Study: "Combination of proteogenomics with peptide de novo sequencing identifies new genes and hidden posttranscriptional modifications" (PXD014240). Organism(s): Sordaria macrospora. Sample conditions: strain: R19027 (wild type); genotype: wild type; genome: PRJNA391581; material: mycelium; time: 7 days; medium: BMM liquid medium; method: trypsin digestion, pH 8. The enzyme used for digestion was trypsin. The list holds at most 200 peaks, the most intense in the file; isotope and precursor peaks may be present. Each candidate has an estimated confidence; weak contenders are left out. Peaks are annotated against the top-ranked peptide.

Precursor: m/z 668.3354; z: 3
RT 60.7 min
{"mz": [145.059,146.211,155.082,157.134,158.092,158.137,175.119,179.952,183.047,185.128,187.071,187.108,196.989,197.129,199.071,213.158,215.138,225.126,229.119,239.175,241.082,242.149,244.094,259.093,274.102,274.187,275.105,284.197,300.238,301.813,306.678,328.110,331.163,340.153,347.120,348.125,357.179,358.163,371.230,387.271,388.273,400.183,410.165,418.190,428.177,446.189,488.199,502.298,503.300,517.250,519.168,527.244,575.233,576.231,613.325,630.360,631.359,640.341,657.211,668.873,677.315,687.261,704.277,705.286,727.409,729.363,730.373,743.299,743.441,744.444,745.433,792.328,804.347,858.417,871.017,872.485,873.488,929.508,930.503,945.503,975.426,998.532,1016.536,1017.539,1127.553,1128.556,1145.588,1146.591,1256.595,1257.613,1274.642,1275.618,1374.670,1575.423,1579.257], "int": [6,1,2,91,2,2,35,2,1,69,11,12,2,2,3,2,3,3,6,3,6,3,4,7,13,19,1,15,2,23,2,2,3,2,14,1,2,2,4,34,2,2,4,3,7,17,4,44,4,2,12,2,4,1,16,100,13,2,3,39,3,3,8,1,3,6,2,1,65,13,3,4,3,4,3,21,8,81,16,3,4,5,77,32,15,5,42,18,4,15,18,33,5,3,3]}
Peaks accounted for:
y1+ +R: 175.119
y2+ +V: 274.187
y3+ +L: 387.271
y4+ +D: 502.298
y5+ +Q: 630.360
y6+ +I: 743.441
y7+ +E: 872.485
y8+ +G: 929.508
y9+ +S: 1016.536
y10+ +E: 1145.588
b2+ +AI: 185.128
b3+ +V: 284.197
b4+ +S: 371.230
b9+: 858.417
y1-NH3+: 158.092
y5-NH3+: 613.325
y5-H2O++: 306.678
y9-H2O+: 998.532
a2+: 157.134
internal-SG: 145.059
internal-GE: 187.071
internal-VS: 187.108
internal-IV: 213.158
internal-VE: 229.119
internal-EE-H2O: 241.082
internal-IQ: 242.149
internal-QD: 244.094
internal-EE: 259.093
internal-ESG: 274.102
internal-VSSG: 331.163
internal-VEE-H2O: 340.153
internal-SSGD: 347.120
internal-IQD: 357.179
internal-VEE: 358.163
a2+ M+1: 158.137
internal-ESG M+1: 275.105
internal-SSGD M+1: 348.125
y3+ M+1: 388.273
y4+ M+1: 503.300
y5+ M+1: 631.359
y6+ M+1: 744.444
y7+ M+1: 873.488
y8+ M+1: 930.503
y9+ M+1: 1017.539
y10+ M+1: 1146.591
Putative peptide: AIVSSGDVEESGEIQDLVR - 0.99
Modified residues: none | Molecular formula: C83H139N23O34 | Theoretical neutral mass: 2001.9855 Da | Share of listed intensity explained: 76% | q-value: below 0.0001 | Protein's organism: Sordaria macrospora | Observed mass: 2001.984 Da